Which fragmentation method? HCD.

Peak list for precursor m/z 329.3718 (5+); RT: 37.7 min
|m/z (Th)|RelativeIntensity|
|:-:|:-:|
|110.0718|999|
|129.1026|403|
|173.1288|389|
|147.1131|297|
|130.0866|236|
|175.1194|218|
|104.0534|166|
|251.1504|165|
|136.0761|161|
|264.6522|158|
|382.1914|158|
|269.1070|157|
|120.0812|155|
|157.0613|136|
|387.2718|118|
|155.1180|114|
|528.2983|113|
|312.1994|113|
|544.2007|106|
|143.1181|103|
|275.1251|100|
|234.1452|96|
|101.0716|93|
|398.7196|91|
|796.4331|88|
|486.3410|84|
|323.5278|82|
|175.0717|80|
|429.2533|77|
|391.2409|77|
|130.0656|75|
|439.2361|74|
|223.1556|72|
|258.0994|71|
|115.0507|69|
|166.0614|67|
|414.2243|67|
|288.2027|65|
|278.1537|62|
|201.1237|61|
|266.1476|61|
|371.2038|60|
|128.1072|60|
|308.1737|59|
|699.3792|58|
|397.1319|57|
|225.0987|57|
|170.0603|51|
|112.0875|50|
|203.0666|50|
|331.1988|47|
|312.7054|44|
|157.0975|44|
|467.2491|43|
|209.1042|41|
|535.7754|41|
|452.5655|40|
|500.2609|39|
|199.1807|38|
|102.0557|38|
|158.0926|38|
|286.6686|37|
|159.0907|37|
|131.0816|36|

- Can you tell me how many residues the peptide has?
  15 residues in total.

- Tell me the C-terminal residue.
  K = lysine.

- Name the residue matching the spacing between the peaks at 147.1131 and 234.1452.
  It works out to 87.0321, which fits serine (S) (residue mass 87.0320).

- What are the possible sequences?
  1. TVSDGLHHPSQLHSK: confident

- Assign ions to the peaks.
  147.1131  y1
234.1452  y2
371.2038  y3
699.3792  y6
796.4331  y7
398.7196  y7 2+
266.1476  y7 3+
467.2491  y8 2+
535.7754  y9 2+
414.2243  y11 3+
452.5655  y12 3+
201.1237  b2
129.1026  y1-H2O
130.0866  y1-NH3
173.1288  a2
308.1737  int(GLH)
101.0716  immonium Q
110.0718  immonium H

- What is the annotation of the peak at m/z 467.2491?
  The ion y8 2+ gives the peak at m/z 467.2491; it corresponds to the last 8 residues (HPSQLHSK), charge 2+.

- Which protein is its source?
  Kinesin-like protein KIF13A (KIF13A, Q9H1H9), residues 1772 to 1786.

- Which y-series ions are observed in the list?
  y1, y2, y3, y6, y7, y8, y9, y11 and y12.

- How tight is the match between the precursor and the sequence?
  Theoretical m/z 329.3717; mass error +0.2 ppm.